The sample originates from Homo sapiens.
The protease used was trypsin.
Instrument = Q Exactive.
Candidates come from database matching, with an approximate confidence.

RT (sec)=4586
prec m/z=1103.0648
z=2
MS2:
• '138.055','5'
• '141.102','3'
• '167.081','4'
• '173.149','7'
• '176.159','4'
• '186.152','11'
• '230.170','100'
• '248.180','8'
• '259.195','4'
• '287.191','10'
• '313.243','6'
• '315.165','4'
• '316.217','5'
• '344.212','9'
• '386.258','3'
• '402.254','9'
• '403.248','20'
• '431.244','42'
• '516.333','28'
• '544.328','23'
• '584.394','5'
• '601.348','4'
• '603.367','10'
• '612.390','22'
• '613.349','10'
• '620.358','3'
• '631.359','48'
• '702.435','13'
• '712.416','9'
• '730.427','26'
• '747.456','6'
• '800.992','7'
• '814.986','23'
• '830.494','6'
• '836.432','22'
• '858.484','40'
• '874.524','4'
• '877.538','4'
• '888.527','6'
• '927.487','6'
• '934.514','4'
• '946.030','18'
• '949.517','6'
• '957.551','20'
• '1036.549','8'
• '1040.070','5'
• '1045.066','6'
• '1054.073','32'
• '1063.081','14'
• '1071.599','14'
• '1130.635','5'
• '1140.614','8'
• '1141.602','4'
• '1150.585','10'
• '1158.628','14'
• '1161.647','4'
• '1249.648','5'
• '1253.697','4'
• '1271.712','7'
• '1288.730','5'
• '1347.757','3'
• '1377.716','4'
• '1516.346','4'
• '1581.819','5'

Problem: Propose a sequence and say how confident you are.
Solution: (tmt)-GGSISVQVNSIK(tmt)FDS(ph)E [secure, 99%]

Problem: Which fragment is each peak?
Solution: 230.170 -> tag ion | 631.359 -> b5 | 431.244 -> b3 | 858.484 -> b7 | 1054.073 -> precursor-H3PO4++ | 516.333 -> a4 | 730.427 -> b6 | 814.986 -> b12++ | 544.328 -> b4 | 836.432 -> y5-H3PO4 | 957.551 -> b8 | 403.248 -> a3 | 946.030 -> b14++ | 1071.599 -> b9 | 1158.628 -> b10 | 702.435 -> a6 | 603.367 -> a5 | 613.349 -> b5-H2O | 1150.585 -> y8-H3PO4 | 287.191 -> b1 | 712.416 -> b6-H2O | 344.212 -> b2 | 1140.614 -> b10-H2O | 1036.549 -> y7-H3PO4 | 1271.712 -> b11 | 888.527 -> b13++ | 830.494 -> a7 | 949.517 -> y6-H3PO4 | 1249.648 -> y9-H3PO4 | 316.217 -> a2 | 1130.635 -> a10 | 315.165 -> int. SVQ | 1141.602 -> b10-NH3 | 1377.716 -> y10-H3PO4 | 1253.697 -> b11-H2O | 259.195 -> a1 | 620.358 -> int. K(tmt)FD